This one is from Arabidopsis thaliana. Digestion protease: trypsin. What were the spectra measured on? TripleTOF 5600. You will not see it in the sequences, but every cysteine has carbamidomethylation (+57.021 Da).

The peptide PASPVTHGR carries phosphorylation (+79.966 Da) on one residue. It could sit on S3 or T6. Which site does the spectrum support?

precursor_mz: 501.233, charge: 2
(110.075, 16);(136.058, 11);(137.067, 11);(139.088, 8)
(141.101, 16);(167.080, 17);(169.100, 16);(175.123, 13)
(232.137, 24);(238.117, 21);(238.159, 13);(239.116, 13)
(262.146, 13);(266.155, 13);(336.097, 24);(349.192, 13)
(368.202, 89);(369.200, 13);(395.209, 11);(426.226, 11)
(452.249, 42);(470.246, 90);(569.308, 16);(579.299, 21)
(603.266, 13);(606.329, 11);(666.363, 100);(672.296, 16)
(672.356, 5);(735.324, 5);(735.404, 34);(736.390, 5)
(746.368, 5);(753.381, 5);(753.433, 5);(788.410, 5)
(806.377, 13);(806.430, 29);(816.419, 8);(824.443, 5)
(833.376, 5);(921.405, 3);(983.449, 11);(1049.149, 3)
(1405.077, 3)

The answer is S3, corresponding to PAS[Phospho]PVTHGR. The ion evidence from b(3)+ at 336.097, y(4)+ at 470.246 and y(6)+ at 666.363 matches a modified S3 and not a modification on T6.

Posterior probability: 99%
Annotated peaks:
232.137  y(2)+
369.200  y(3)+
470.246  y(4)+
569.308  y(5)+
666.363  y(6)+
833.376  y(7)+
169.100  b(2)+
336.097  b(3)+
368.202  y(7)-H3PO4++
806.430  y(8)-H3PO4+
238.117  b(3)-H3PO4+
672.356  b(7)-H3PO4+
141.101  a(2)+
452.249  p-H3PO4++